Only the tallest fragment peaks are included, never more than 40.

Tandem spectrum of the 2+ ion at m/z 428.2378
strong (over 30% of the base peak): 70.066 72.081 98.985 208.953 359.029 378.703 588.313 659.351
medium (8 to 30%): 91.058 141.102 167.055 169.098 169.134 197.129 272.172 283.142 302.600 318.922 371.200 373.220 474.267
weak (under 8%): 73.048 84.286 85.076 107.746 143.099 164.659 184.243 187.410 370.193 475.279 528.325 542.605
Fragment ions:
378.703,y7(2+)
70.066,imm(P)
659.351,y6
588.313,y5
72.081,imm(V)
141.102,internal PA-CO
169.098,internal PA
169.134,a2
197.129,b2
474.267,y4
272.172,y2
373.220,y3
283.142,internal PAN
370.193,y7-NH3(2+)
Leading candidate: VPANTTPR
Confidence: 99%
Close rivals: none close
Elemental formula: C36H62N12O12; Share of listed intensity explained: 58%; Backbone bonds with an ion: 6 of 7; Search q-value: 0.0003; Protein: Nephrocystin 3-like N-terminal domain-containing protein (ASPBRDRAFT_211648, A0A1L9U3L0); Taxon: Aspergillus brasiliensis

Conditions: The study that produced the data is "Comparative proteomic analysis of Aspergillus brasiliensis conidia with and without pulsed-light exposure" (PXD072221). This sample is of Aspergillus brasiliensis CBS 101740 origin. Shotgun proteomics compared Aspergillus brasiliensis conidia exposed to a high-fluence pulsed-light treatment (xenon lamp) with untreated conidia, to assess molecular alterations such as oxidative damage. Four biological replicates per condition, label-free. The sample: strain: CBS 101740; material: conidia; treatment: untreated control; dose: 0 J/cm2. Digest: trypsin. The instrument was Q Exactive HF.